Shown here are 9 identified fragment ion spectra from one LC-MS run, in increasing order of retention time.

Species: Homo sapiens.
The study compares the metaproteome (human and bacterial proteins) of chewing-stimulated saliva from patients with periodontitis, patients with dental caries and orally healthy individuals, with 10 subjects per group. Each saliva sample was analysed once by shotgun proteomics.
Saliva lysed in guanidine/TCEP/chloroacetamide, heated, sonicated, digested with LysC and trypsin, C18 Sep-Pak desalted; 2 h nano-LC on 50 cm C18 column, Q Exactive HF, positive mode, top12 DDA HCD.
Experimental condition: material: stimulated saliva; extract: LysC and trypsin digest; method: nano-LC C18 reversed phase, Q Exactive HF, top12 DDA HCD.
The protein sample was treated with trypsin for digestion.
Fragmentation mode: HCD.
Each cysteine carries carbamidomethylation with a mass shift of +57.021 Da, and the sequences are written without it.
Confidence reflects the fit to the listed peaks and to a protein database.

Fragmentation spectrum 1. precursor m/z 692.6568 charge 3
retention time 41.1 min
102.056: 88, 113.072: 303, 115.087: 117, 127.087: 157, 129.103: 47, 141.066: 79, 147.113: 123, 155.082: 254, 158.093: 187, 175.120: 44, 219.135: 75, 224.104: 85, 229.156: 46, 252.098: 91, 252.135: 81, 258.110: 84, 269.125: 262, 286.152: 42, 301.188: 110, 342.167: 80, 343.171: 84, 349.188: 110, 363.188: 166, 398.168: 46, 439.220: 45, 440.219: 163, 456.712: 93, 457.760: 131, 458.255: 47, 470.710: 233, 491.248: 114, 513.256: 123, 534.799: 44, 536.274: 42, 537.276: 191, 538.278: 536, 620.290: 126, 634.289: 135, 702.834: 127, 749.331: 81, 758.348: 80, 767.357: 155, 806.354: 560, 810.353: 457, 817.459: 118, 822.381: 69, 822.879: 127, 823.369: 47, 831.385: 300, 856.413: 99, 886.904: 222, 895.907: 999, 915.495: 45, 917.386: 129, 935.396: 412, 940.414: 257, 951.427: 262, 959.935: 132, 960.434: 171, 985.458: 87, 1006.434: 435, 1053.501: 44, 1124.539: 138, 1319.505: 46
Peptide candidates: {"R[Deamidated]QEQERELAEGEEQSEK": "almost certain, 99%"}
From protein: Trichohyalin (TCHH, Q07283) | Location: 141-157 | Protein's organism: Homo sapiens | Stretches of unproven order: R6-L8, S15-E16
Peak labels: 895.91 [y15 2+]; 806.35 [y7]; 1006.43 [y9]; 935.40 [y8]; 831.39 [y14 2+]; 269.13 [b2-NH3]; 951.43 [y16-NH3 2+]; 940.41 [b7-NH3]; 470.71 [b7-NH3 2+]; 886.90 [y15-H2O 2+]; 960.43 [y16 2+ 13C]; 363.19 [y3]; 767.36 [y13 2+]; 1124.54 [b9-NH3]; 959.94 [y16 2+]; 917.39 [y8-H2O]; 822.88 [y14-NH3 2+]; 702.83 [y12 2+]; 620.29 [y5]; 147.11 [y1]; 491.25 [y4]; 102.06 [immonium E]; 258.11 [QE internal]; 749.33 [y6]; 758.35 [y13-H2O 2+]; 822.38 [y14-H2O 2+]; 129.10 [y1-H2O]; 398.17 [b3-NH3]; 1053.50 [b8-NH3]; 286.15 [b2]

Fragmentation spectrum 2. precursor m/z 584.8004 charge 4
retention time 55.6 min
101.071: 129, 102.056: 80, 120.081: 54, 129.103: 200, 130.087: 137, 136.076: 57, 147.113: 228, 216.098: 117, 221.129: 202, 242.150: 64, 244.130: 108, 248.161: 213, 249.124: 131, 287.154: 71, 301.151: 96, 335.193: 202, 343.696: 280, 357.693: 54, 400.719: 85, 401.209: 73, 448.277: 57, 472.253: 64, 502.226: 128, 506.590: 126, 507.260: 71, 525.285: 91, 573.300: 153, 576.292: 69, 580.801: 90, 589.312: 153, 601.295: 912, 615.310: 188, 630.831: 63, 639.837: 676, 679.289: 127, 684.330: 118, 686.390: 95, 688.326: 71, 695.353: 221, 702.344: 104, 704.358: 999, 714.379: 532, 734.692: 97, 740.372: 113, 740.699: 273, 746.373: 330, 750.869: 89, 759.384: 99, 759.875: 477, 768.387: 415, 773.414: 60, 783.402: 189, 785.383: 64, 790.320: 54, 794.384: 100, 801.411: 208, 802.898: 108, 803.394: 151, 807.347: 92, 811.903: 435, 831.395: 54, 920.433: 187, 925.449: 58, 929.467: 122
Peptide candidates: {"VSREELSQETQTRETNLSTK": "almost certain, 99%"}
From protein: Envoplakin (EVPL, Q92817) | Location: 1666-1685 | Protein's organism: Homo sapiens | Stretches of unproven order: S2-E4, T12-N16
Peak labels: 704.36 [y12 2+]; 601.30 [b5]; 639.84 [y11 2+]; 714.38 [b6]; 759.88 [y13-NH3 2+]; 811.90 [y14 2+]; 768.39 [y13 2+]; 746.37 [y19 3+]; 147.11 [y1]; 695.35 [y12-H2O 2+]; 248.16 [y2]; 801.41 [b7]; 335.19 [y3]; 129.10 [y1-H2O]; 783.40 [b7-H2O]; 589.31 [y10 2+]; 573.30 [a5]; 803.39 [y14-NH3 2+]; 130.09 [y1-NH3]; 101.07 [immonium Q]; 502.23 [SREE internal]; 929.47 [b8]; 216.10 [SQ internal]; 802.90 [y14-H2O 2+]; 759.38 [y13-H2O 2+]; 301.15 [b5 2+]; 525.29 [y9 2+]; 580.80 [y10-NH3 2+]; 102.06 [immonium E]; 401.21 [b7 2+]; 472.25 [b4]; 630.83 [y11-H2O 2+]; 773.41 [a7]; 448.28 [y4]; 357.69 [b6 2+]

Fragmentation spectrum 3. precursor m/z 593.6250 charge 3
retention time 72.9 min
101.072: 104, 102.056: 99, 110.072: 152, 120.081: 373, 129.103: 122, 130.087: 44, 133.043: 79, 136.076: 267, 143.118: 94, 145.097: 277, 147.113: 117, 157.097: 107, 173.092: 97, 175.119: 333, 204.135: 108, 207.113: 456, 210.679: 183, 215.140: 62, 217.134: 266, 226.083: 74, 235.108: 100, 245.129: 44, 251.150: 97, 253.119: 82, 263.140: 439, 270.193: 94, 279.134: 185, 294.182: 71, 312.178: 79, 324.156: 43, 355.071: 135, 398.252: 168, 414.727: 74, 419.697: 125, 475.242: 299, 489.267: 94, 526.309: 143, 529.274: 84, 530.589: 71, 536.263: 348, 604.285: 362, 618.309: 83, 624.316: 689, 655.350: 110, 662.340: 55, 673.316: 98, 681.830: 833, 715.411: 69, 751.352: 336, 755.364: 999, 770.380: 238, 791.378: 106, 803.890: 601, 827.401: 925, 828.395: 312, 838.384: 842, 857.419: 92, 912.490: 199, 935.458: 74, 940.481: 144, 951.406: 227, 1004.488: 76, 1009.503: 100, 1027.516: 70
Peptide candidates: {"RLQQEDGISFEYHR with an M+1 precursor": "highly likely, 90%"}
From protein: Carboxypeptidase E (CPE, P16870) | Location: 42-55 | Protein's organism: Homo sapiens | Stretches of unproven order: R1-L2
Peak labels: 827.40 [b7]; 838.38 [y6]; 120.08 [immonium F]; 604.29 [y4]; 751.35 [y5]; 175.12 [y1]; 475.24 [y3]; 136.08 [immonium Y]; 770.38 [b6]; 912.49 [a8]; 398.25 [b3]; 110.07 [immonium H]; 940.48 [b8]; 526.31 [b4]; 419.70 [y6 2+]; 655.35 [b5]; 101.07 [immonium Q]; 1009.50 [b9-H2O]; 102.06 [immonium E]; 270.19 [b2]; 312.18 [y2]; 1027.52 [b9]

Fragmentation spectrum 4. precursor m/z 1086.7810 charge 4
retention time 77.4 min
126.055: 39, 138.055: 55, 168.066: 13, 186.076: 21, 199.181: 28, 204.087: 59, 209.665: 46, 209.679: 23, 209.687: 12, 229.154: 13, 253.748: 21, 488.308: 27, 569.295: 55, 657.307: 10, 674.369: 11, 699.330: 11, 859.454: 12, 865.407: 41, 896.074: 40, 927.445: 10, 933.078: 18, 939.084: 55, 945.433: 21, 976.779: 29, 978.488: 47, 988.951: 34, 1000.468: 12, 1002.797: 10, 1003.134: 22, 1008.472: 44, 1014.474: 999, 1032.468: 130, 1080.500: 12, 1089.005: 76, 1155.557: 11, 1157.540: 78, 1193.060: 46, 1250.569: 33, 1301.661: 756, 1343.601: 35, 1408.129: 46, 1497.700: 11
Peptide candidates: {"[Carbamyl]-LEQEIATYRRLLEGEDAHLSSSQFSSGSQSSRDVTSSSR": "highly likely, 90%"}
From protein: Keratin, type I cytoskeletal 14 (KRT14, P02533) | Location: 408-446 | Protein's organism: Homo sapiens | Stretches of unproven order: L1-R10, G14-E15, S22-R39
Peak labels: 1014.47 [y29 3+]; 1032.47 [y20 2+]; 1157.54 [y22 2+]; 1089.01 [y21 2+]; 939.08 [y27 3+]; 1408.13 [y27 2+]; 1193.06 [y23 2+]; 896.07 [y26 3+]; 1343.60 [y26 2+]; 988.95 [y19 2+]; 1250.57 [y24 2+]; 976.78 [y28 3+]; 945.43 [y18 2+]; 1080.50 [y21-NH3 2+]

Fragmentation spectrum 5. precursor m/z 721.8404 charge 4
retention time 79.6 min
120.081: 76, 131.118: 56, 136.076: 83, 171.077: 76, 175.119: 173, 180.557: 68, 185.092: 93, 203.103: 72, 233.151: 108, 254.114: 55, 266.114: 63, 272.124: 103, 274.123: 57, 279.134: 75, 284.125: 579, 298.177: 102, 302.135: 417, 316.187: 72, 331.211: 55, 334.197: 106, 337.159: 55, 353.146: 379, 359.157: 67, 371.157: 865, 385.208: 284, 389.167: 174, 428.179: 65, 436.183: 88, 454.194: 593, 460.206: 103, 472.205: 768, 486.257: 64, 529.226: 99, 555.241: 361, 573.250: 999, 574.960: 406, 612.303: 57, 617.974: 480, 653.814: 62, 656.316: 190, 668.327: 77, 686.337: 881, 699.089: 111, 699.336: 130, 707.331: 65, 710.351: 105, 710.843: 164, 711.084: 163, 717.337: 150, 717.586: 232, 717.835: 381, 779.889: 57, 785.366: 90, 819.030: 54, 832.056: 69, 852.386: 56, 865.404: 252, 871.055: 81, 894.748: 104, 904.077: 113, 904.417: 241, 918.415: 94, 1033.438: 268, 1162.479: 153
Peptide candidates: {"LCTRSGNEDEFRNMVTRCNNVGVR": "highly likely, 90%"}
Stretches of unproven order: L1-C2, T3-R4, S5-N7, F11-R12, N13-N20
Peak labels: 617.97 [y15 3+]; 574.96 [y14 3+]; 717.84 [prec-NH3 4+ 13C]; 1033.44 [b9]; 904.42 [b23 3+ 13C]; 717.59 [prec-NH3 4+]; 656.32 [y16 3+]; 175.12 [y1]; 1162.48 [b10]; 717.34 [prec-H2O 4+]; 699.34 [y17 3+]; 904.08 [b23 3+]; 710.35 [y12 2+]; 918.42 [b8]; 785.37 [y20 3+]; 871.06 [b22 3+]; 120.08 [immonium F]; 779.89 [y13-NH3 2+]; 274.12 [b2]; 331.21 [y3]; 819.03 [b20 3+]

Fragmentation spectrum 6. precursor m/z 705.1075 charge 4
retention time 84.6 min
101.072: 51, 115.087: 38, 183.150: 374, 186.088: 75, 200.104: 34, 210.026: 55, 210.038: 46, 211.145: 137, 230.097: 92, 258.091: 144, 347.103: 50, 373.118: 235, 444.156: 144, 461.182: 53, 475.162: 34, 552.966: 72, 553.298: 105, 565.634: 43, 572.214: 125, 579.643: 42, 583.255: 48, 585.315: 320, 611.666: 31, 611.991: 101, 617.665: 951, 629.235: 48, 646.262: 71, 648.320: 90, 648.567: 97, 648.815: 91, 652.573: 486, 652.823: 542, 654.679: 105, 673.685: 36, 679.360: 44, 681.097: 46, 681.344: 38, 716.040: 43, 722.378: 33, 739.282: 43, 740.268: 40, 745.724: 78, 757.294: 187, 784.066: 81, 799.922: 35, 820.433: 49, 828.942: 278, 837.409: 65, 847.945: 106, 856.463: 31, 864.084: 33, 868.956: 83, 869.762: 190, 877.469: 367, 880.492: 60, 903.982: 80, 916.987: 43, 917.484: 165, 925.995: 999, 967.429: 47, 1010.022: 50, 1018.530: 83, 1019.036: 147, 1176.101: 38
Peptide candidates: {"PLPCDAQGQPPPCNRPGFVTVTRPR": "highly likely, 90%"}
From protein: Mucin-5B (MUC5B, Q9HC84) | Location: 5448-5472 | Protein's organism: Homo sapiens | Stretches of unproven order: P1-L2, A6-Q7, G8-Q9, P12-R25
Peak labels: 926.00 [y16 2+]; 617.67 [y16 3+]; 652.82 [y23 4+ 13C]; 652.57 [y23 4+]; 183.15 [a2]; 877.47 [y15 2+]; 585.32 [y15 3+]; 828.94 [y14 2+]; 373.12 [PCD internal]; 869.76 [y23 3+]; 917.48 [y16-NH3 2+]; 1019.04 [y18 2+ 13C]; 258.09 [PC internal]; 444.16 [PCDA internal]; 211.15 [b2]; 572.21 [PCDAQ internal]; 553.30 [y14 3+ 13C]; 230.10 [PC-CO internal]; 868.96 [y15-NH3 2+]; 1018.53 [y18 2+]; 784.07 [y21 3+]; 745.72 [y20 3+]; 186.09 [QG internal]; 552.97 [y14 3+]; 837.41 [y22 3+]; 101.07 [immonium Q]; 1010.02 [y18-NH3 2+]; 347.10 [CDA internal]; 820.43 [y14-NH3 2+]; 629.24 [PCDAQG internal]; 583.26 [b5]; 967.43 [b9]; 679.36 [y18 3+]; 916.99 [y16-H2O 2+]; 200.10 [AQ internal]; 475.16 [CDAQ internal]

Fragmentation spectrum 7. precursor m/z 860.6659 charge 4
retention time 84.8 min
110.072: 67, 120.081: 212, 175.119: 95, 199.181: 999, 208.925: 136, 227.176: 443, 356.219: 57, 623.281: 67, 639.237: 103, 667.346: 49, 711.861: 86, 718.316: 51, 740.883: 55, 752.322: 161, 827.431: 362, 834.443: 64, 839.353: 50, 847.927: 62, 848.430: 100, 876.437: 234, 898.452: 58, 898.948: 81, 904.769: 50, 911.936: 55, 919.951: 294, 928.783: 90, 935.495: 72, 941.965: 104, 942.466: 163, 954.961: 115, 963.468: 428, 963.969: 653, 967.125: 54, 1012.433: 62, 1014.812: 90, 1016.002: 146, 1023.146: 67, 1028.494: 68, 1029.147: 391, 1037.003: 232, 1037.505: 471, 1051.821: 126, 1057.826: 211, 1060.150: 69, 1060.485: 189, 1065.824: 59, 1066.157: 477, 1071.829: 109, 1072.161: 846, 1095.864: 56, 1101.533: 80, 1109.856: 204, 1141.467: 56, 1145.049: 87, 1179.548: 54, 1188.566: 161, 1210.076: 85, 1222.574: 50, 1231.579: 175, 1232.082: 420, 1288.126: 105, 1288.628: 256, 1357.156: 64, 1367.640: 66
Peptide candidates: {"LLEGEDAHLSSSQFSSGSQSSRDVTSSSRQ[Deamidated]IR": "highly likely, 85%", "LLEGEDAHLSSSQFSSGSQ[Deamidated]SSRDVTSSSRQIR": "less likely, 5%"}
Too few site-determining ions to place the modification firmly.
From protein: Keratin, type I cytoskeletal 14 (KRT14, P02533) | Location: 418-449 | Protein's organism: Homo sapiens | Stretches of unproven order: G4-A7, S10-Q13, S18-V24, S26-I31
Peak labels, taking the likeliest candidate: 199.18 [a2]; 963.97 [y18 2+ 13C]; 1037.51 [y19 2+ 13C]; 227.18 [b2]; 963.47 [y18 2+]; 1232.08 [y23 2+ 13C]; 919.95 [y17 2+]; 1288.63 [y24 2+ 13C]; 876.44 [y16 2+]; 1037.00 [y19 2+]; 120.08 [immonium F]; 1231.58 [y23 2+]; 954.96 [y18-NH3 2+]; 1071.83 [y30 3+]; 1288.13 [y24 2+]; 848.43 [y15 2+ 13C]; 175.12 [y1]; 935.50 [y8]; 1028.49 [y19-NH3 2+]; 110.07 [immonium H]; 1367.64 [b13]; 834.44 [y7]; 847.93 [y15 2+]; 356.22 [b3]; 1179.55 [y22-NH3 2+]; 1222.57 [y23-H2O 2+]; 904.77 [y25 3+]

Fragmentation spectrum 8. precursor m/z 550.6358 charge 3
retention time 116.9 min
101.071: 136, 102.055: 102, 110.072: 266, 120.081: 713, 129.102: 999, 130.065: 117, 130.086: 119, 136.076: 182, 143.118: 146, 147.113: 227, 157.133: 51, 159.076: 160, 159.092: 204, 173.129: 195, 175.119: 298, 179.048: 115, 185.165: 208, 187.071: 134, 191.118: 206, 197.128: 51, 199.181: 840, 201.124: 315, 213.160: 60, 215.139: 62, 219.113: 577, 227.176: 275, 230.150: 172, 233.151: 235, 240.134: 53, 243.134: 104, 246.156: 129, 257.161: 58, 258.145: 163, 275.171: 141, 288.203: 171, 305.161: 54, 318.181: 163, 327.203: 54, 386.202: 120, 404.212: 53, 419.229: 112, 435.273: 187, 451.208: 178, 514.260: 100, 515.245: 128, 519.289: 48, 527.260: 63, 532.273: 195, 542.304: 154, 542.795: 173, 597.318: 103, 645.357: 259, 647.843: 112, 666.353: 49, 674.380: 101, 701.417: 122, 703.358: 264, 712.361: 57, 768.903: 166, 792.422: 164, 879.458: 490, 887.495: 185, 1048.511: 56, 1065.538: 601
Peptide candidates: {"LLETKWSFLQEQK": "almost certain, 99%"}
From protein: Keratin, type II cuticular Hb4 (KRT84, Q9NSB2) | Location: 192-204 | Protein's organism: Homo sapiens | Stretches of unproven order: none
Peak labels: 129.10 [y1-H2O]; 199.18 [a2]; 120.08 [immonium F]; 1065.54 [y8]; 879.46 [y7]; 227.18 [b2]; 703.36 [y11-H2O 2+]; 645.36 [y5]; 147.11 [y1]; 159.09 [immonium W]; 532.27 [y4]; 230.15 [TK internal]; 768.90 [y12 2+]; 792.42 [y6]; 258.15 [y2-NH3]; 275.17 [y2]; 101.07 [immonium Q]; 515.25 [y4-NH3]; 386.20 [y3-H2O]; 130.09 [y1-NH3]; 647.84 [y10 2+]; 243.13 [LE internal]; 597.32 [y9 2+]; 102.06 [immonium E]; 514.26 [y4-H2O]; 215.14 [LE-CO internal]; 257.16 [y2-H2O]; 712.36 [y11 2+]; 1048.51 [y8-NH3]; 404.21 [y3]

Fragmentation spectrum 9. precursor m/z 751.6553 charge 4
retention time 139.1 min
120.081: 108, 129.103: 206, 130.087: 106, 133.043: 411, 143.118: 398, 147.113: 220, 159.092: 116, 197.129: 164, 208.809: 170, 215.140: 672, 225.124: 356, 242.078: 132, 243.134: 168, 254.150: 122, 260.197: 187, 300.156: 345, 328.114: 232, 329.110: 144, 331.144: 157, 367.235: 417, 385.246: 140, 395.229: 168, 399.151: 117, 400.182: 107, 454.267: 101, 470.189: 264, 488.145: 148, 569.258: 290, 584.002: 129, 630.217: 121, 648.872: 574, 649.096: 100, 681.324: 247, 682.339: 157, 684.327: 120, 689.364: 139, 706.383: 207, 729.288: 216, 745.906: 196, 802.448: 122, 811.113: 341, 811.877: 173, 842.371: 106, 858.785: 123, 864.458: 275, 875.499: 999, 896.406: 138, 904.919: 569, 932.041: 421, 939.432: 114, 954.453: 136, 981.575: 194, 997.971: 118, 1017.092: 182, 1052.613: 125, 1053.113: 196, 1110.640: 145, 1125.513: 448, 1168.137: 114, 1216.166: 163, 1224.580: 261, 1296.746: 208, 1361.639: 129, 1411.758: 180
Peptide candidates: {"ELGICPDDAAVIPIKN[Deamidated]NRFYTIEILK": "highly likely, 90%", "ELGICPDDAAVIPIKNN[Deamidated]RFYTIEILK": "less likely, 5%"}
Too few site-determining ions to place the modification firmly.
From protein: Prolactin-inducible protein (PIP, P12273) | Location: 119-144 | Protein's organism: Homo sapiens | Stretches of unproven order: E1-L2, P6-D8, P13-K15, N17-I24
Peak labels, taking the likeliest candidate: 875.50 [y14 2+]; 215.14 [a2]; 648.87 [y10 2+]; 932.04 [y15 2+]; 133.04 [immonium C(cam)]; 225.12 [b2-H2O]; 300.16 [b3]; 811.11 [y21 3+]; 569.26 [PDDAAV internal]; 864.46 [y22 3+]; 470.19 [PDDAA internal]; 328.11 [PDD internal]; 147.11 [y1]; 706.38 [y11 2+]; 129.10 [y1-H2O]; 1053.11 [y18 2+ 13C]; 981.58 [y16 2+]; 260.20 [y2]; 1017.09 [y17 2+]; 1411.76 [y11]; 243.13 [b2]; 395.23 [b4-H2O]; 1216.17 [y21 2+]; 331.14 [GIC internal]; 488.15 [CPDD internal]; 584.00 [y14 3+]; 1052.61 [y18 2+]; 399.15 [PDDA internal]; 120.08 [immonium F]; 130.09 [y1-NH3]; 454.27 [PIKN[Deamidated] internal]